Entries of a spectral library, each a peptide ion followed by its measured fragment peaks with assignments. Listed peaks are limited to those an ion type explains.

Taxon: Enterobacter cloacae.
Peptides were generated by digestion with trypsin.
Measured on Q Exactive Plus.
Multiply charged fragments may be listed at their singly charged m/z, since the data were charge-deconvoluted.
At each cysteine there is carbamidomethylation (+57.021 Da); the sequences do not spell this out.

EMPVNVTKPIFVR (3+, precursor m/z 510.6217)
1) 120.081   2 <imm(F)>
2) 169.134   34 <PV-CO internal>
3) 173.129   2 <VT-CO internal>
4) 175.119   8 <y1>
5) 183.149   4 <PI-CO internal>
6) 186.124   10 <VN-CO internal>
7) 197.128   14 <PV internal>
8) 201.123   2 <VT internal>
9) 211.145   2 <PI internal>
10) 212.139   2 <TK-H2O internal>
11) 214.119   11 <VN internal>
12) 230.150   8 <TK internal>
13) 233.096   25 <a2>
14) 261.090   4 <b2>
15) 297.155   3 <NVT-H2O internal>
16) 311.172   30 <PVN internal>
17) 315.167   5 <NVT internal>
18) 340.132   2 <b3-H2O>
19) 404.228   2 <y3-NH3>
20) 410.241   10 <PVNV internal>
21) 421.256   13 <y3>
22) 534.341   7 <y4>
23) 614.366   2 <y5-NH3>
24) 631.393   100 <y5>
25) 639.387   2 <PVNVTK internal>
26) 759.488   18 <y6>
27) 860.535   49 <y7>
28) 959.603   17 <y8>
29) 1056.623   9 <y9-NH3>
30) 1073.647   67 <y9>
31) 1172.716   28 <y10>
32) 1252.752   6 <y11-NH3>
33) 1269.769   81 <y11>
Match confidence: 0.99

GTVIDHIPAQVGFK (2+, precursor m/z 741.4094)
1) 110.072   12 <imm(H)>
2) 120.081   17 <imm(F)>
3) 129.103   11 <y1-H2O>
4) 130.087   4 <y1-NH3>
5) 147.113   11 <y1>
6) 159.077   5 <b2>
7) 240.135   24 <b3-H2O>
8) 258.145   9 <b3>
9) 294.183   6 <y2>
10) 297.157   6 <PAQ internal>
11) 351.203   15 <y3>
12) 366.178   11 <IDH internal>
13) 450.271   10 <y4>
14) 605.302   6 <b6-H2O>
15) 623.316   22 <b6>
16) 708.405   9 <a7>
17) 718.384   5 <b7-H2O>
18) 736.400   34 <b7>
19) 746.421   100 <y7>
20) 859.505   9 <y8>
21) 996.565   5 <y9>
22) 1111.584   16 <y10>
23) 1224.682   5 <y11>
24) 1323.742   5 <y12>
Match confidence: 0.99

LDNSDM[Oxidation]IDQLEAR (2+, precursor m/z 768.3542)
1) 175.119   59 <y1>
2) 201.125   17 <a2>
3) 202.083   9 <NS internal>
4) 229.118   30 <b2>
5) 230.079   10 <DN internal>
6) 244.093   8 <DQ internal>
7) 246.156   46 <y2>
8) 317.109   9 <DNS internal>
9) 343.162   14 <b3>
10) 375.200   39 <y3>
11) 488.283   26 <y4>
12) 599.317   11 <y5-NH3>
13) 616.343   43 <y5>
14) 731.367   100 <y6>
15) 736.358   13 <parent-CH4SO++>
16) 759.850   6 <parent-NH3++>
17) 844.454   76 <y7>
18) 927.490   18 <y8-CH4SO>
19) 991.484   30 <y8>
20) 1042.513   22 <y9-CH4SO>
21) 1106.520   39 <y9>
Match confidence: 0.99